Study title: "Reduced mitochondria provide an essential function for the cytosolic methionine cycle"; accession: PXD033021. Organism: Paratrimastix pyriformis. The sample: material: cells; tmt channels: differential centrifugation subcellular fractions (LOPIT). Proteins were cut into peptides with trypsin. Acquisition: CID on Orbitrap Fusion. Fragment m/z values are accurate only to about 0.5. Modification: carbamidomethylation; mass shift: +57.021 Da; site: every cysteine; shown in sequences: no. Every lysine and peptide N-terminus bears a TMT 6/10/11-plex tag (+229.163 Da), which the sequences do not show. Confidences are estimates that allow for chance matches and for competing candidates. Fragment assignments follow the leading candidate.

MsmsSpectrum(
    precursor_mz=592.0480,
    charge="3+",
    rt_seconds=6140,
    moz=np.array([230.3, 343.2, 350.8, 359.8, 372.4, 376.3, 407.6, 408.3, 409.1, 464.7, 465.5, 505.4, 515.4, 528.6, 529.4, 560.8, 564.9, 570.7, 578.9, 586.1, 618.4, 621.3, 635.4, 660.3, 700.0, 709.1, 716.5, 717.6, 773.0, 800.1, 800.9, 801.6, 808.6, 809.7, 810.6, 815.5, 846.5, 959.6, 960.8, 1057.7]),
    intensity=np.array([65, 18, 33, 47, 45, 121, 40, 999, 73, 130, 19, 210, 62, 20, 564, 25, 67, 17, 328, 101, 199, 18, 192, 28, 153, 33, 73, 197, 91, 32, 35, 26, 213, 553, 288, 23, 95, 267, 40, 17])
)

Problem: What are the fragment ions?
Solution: 408.3 = b3^2, 529.4 = b5^2, 578.9 = b6^2, 959.6 = y6, 505.4 = y2, 618.4 = y3, 717.6 = y4, 635.4 = b7^2, 700.0 = b8^2, 464.7 = b4^2, 376.3 = y1, 586.1 = prec-18^3, 846.5 = y5, 716.5 = y8^2, 960.8 = y6 13C, 815.5 = b3, 343.2 = b1, 1057.7 = b5

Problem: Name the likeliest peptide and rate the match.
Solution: LKDIEVLEK (99%)

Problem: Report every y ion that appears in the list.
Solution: y1, y2, y3, y4, y5, y6 and y8.

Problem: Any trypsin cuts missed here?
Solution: Yes: after K2 (1 in all).

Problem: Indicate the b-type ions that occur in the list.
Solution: b1, b3, b4, b5, b6, b7 and b8.